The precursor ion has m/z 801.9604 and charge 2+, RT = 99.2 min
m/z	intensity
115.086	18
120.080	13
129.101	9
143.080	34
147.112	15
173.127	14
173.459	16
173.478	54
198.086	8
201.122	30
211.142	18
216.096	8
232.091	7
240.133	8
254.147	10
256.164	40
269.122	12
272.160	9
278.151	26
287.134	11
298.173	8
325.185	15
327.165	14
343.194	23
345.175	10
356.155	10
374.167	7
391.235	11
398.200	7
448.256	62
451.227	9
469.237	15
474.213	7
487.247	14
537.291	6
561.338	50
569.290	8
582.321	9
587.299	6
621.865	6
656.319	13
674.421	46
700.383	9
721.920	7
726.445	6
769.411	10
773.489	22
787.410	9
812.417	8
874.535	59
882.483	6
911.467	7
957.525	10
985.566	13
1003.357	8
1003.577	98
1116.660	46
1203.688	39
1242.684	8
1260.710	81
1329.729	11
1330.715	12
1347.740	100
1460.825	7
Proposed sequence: AALSGSLETVILGLMK, probability 99%
Mods: none
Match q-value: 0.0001
Measured neutral mass: 1601.906 Da
Fragment annotation:
1347.740 y(13)
1003.577 y(9)
1260.710 y(12)
448.256 y(4)
874.535 y(8)
561.338 y(5)
1116.660 y(10)
674.421 y(6)
256.164 b(3)
1203.688 y(11)
143.080 b(2)
201.122 internal LS
278.151 y(2)
343.194 b(4)
773.489 y(7)
115.086 a(2)
147.112 y(1)
325.185 b(4)-H2O
469.237 b(6)-H2O
173.127 internal LS-CO
487.247 b(6)
985.566 y(9)-H2O
1330.715 y(13)-NH3
1329.729 y(13)-H2O
391.235 y(3)
254.147 internal ALS-H2O
345.175 internal LSGS
272.160 internal ALS
582.321 b(7)-H2O
129.101 y(1)-H2O
911.467 b(10)-H2O
232.091 internal SGS
1460.825 y(14)

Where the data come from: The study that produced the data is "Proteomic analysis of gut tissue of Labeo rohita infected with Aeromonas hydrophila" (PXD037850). In terms of species, the sample is from Labeo rohita. Experimental condition: material: intestine tissue; treatment: vehicle (PBS injection); time: 48 hours post infection. The digest was prepared with trypsin. The spectra come from Orbitrap Fusion, and fragmentation was by HCD.